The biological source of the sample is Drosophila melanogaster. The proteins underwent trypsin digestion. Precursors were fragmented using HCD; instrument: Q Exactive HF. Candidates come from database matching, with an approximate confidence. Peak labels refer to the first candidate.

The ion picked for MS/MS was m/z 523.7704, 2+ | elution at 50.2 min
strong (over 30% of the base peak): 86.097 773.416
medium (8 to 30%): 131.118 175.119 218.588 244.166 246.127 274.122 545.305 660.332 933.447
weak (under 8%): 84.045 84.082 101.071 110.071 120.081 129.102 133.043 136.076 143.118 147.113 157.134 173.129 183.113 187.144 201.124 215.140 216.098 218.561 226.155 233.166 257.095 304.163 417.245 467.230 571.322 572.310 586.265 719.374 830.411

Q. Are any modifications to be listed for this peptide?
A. Affirmative: carbamidomethylation on C2.

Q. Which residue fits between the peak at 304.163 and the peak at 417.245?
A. Gap 113.082: leucine or isoleucine (L/I), residue mass 113.084.

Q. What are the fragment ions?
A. y1 +R = 175.119; y2 +E = 304.163; y3 +L = 417.245; y4 +Q = 545.305; y5 +D = 660.332; y6 +L = 773.416; y7 +C(+57.02) = 933.447; y7 2+ = 467.230; b2 +IC(+57.02) = 274.122; a2 = 246.127; imm(E-H2O) = 84.045; imm(L/I) = 86.097; imm(Q) = 101.071; imm(C(cam)) = 133.043

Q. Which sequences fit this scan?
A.
1. IC(+57.02)LDQLER	secure, 99%